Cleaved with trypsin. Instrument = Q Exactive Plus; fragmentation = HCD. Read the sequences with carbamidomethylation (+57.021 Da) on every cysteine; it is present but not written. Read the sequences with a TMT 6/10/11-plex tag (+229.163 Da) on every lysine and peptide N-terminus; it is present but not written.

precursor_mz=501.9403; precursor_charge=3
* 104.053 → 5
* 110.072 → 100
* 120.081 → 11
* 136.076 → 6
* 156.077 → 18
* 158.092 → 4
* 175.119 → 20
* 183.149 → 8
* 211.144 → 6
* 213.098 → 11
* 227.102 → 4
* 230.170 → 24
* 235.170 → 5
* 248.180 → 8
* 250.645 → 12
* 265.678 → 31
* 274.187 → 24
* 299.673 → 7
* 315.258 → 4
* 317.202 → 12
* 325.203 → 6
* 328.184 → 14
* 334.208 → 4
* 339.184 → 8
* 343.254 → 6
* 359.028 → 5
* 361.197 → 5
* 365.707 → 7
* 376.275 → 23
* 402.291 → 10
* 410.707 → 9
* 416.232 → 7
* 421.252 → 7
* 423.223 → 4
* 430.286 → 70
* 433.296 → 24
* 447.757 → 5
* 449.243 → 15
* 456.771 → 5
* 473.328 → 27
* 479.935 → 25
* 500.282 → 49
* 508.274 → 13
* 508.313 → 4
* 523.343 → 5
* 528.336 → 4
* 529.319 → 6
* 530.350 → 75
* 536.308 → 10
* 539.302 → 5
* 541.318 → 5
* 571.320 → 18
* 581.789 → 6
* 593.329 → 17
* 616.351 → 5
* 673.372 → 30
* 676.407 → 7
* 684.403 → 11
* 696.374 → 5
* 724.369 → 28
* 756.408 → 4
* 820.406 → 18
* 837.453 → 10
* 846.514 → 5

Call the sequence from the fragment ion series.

Neutral mass 1502.799 Da (precursor m/z 501.9403, 3+).

y series, reading in from the C-terminus, initial value water plus a proton (19.018):
y1 175.119: +156.101 = R
y2 274.187: +99.068 = V
y4 500.282: +226.095 = a gap that fits E + P (order open)
y5 571.320: +71.038 = A
y6 684.403: +113.083 = L/I
Last y ion to whole peptide (MH+): 819.40 = an unassigned stretch

b-ion series, N-terminus onward, starting at 1.007 (a proton):
b ion 416.232: +415.225 = a gap that fits W, or A + D, or E + G, after taking off the terminal +229.16 (order open)
b ion 529.319: +113.087 = L/I
b ion 616.351: +87.032 = S
b ion 673.372: +57.021 = G
b ion 820.406: +147.034 = M(+15.99)

These singly charged ions give only part of the sequence: [gap 415.225]LSGM[Oxidation]LA[gap 226.095]VR. Any L could be I.

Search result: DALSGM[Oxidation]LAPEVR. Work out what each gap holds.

415.225 Da is [TMT6plex]-DA, whose residues add up to 415.227.
226.095 Da is PE, whose residues add up to 226.095.
Peptide mass: 1502.797 Da (calculated).

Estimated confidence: very strong
Marked peaks:
ion	m/z
M immonium	104.053
y1-NH3	158.092
y1	175.119
cleaved tag	230.170
y4++	250.645
y2	274.187
a1	317.202
b2	416.232
y4	500.282
b3	529.319
y5	571.320
b4	616.351
b5	673.372
y6	684.403
b6-CH4SO	756.408
b6	820.406